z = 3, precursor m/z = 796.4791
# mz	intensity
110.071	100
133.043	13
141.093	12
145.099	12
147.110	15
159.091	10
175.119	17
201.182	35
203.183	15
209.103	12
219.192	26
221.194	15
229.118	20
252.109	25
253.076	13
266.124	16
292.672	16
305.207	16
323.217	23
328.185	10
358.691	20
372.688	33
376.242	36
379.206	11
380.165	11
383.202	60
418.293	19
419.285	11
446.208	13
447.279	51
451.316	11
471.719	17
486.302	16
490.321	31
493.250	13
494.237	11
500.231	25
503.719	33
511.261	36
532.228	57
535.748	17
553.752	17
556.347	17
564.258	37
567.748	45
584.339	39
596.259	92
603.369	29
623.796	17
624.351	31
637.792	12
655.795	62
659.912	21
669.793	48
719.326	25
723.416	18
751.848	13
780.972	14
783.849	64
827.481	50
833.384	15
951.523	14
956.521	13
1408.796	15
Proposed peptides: {"[iTRAQ8plex]-LK[iTRAQ8plex]EPELLEPLMPTIR": "good, 90%"}
Mass error: +1.5 ppm
Matched intensity: 14%
Cleavages seen: 8 of 14
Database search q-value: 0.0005
From protein: Coatomer subunit beta (C7M84_009834, A0A3R7PHF2)
Organism: Penaeus vannamei
Order taken from the database: K2-E3, P4-E5, P9-M11, P12-I14
Identified fragments: 175.119: y1, 486.302: y4, 827.481: y7, 956.521: y8, 1408.796: y12, 418.293: b1, 490.321: b3(2+), 603.369: b5(2+), 659.912: b6(2+), 780.972: b8(2+)

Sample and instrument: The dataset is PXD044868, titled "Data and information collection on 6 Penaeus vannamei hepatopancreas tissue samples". The sample comes from Penaeus vannamei. Hepatopancreas protein extraction, iTRAQ labelling of pooled subgroups (3 per group), LC-MS/MS on a Q Exactive HF. The sample: material: hepatopancreas; treatment: white spot syndrome virus infection; time: 12 h post infection. Enzyme: trypsin. MS instrument: Q Exactive HF.